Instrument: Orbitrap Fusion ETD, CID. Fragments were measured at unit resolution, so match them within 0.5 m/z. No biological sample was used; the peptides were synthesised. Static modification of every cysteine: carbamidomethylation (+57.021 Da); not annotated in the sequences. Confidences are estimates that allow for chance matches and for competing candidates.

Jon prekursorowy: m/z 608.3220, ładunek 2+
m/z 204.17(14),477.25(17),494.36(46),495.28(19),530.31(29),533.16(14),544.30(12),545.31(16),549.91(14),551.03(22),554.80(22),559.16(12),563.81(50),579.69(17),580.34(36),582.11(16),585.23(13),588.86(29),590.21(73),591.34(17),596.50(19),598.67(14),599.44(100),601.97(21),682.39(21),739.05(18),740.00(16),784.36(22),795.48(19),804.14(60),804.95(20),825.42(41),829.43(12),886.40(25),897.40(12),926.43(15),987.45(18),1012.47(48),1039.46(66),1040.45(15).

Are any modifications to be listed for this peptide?
None.

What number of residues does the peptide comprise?
The peptide is 12 residues long.

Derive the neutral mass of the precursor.
1214.629 Da [(m/z − 1.00728) × 2].

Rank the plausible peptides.
GVSFPTHLSISA (very strong)

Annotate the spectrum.
* 825.42 = y8
* 530.31 = y10^2 +SF
* 579.69 = y11^2 +V
* 926.43 = b9
* 1039.46 = b10 +I
* 563.81 = b11^2 +S
* 599.44 = parent-18^2
* 1040.45 = b10+i

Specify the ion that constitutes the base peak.
m/z: 599.44 | Ion: parent-18^2 | Description: the whole peptide after loss of water

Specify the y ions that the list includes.
y8, y10 and y11.

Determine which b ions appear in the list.
b9, b10 and b11.